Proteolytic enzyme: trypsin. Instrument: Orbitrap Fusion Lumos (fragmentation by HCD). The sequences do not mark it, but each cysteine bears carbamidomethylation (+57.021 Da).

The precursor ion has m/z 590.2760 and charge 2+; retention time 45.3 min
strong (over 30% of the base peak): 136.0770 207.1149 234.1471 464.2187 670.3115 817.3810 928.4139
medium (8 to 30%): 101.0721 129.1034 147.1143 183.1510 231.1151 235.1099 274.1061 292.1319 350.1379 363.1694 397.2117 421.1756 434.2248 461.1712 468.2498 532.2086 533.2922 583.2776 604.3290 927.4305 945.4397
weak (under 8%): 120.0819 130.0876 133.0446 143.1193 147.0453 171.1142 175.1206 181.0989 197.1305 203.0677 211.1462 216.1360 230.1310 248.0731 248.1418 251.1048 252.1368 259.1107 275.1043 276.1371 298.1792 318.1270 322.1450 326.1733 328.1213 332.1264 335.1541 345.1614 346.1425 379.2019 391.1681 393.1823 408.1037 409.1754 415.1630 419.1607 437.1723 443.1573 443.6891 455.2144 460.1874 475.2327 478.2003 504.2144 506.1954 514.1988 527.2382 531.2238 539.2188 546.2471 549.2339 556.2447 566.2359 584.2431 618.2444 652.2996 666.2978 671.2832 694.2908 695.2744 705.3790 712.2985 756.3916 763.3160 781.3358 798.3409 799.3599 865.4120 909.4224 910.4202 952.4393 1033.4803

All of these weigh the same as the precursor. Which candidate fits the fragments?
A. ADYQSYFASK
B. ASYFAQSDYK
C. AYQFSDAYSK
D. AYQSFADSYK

C fits best. Matched b and y ions by option: 4 for A, 2 for B, 11 for C and 7 for D.

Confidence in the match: confident
What each peak is: [(101.0721, "Imm-Q"), (120.0819, "Imm-F"), (129.1034, "y1-H2O+"), (130.0876, "y1-NH3+"), (136.0770, "Imm-Y"), (147.1143, "y1+"), (203.0677, "SD internal"), (207.1149, "a2+"), (216.1360, "y2-H2O+"), (234.1471, "y2+"), (235.1099, "b2+"), (248.1418, "QF-CO internal"), (251.1048, "YS internal"), (274.1061, "SDA internal"), (276.1371, "QF internal"), (292.1319, "YQ internal"), (322.1450, "AYS internal"), (332.1264, "FSD-H2O internal"), (345.1614, "b3-H2O+"), (346.1425, "b3-NH3+"), (350.1379, "FSD internal"), (363.1694, "b3+"), (379.2019, "y3-H2O+"), (397.2117, "y3+"), (421.1756, "FSDA internal"), (437.1723, "SDAY internal"), (464.2187, "y8-H2O++"), (468.2498, "y4+"), (478.2003, "QFSD internal"), (546.2471, "y9-NH3++"), (583.2776, "y5+"), (652.2996, "y6-H2O+"), (670.3115, "y6+"), (694.2908, "b6-H2O+"), (695.2744, "b6-NH3+"), (712.2985, "b6+"), (817.3810, "y7+"), (927.4305, "y8-H2O+"), (928.4139, "y8-NH3+"), (945.4397, "y8+")]